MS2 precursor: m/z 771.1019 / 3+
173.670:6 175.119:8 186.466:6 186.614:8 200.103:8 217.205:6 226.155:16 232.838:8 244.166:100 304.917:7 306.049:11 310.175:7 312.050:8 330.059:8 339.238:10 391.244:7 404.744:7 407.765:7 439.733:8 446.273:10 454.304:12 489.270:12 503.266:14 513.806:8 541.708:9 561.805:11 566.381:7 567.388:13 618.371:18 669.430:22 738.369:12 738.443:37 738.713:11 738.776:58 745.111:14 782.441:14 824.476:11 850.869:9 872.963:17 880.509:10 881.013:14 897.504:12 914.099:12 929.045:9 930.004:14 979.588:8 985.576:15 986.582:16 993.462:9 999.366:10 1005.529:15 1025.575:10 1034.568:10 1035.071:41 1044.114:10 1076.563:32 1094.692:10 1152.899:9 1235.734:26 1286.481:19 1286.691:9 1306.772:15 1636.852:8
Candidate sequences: no confident match
Observed mass: 2310.284 Da

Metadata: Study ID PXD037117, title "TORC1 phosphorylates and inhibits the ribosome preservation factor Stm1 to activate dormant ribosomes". Organisms in this study: Saccharomyces cerevisiae and Homo sapiens. Sample details: extract: phosphopeptides (Fe(III)-IMAC enrichment). Acquisition was done on Orbitrap Fusion Lumos.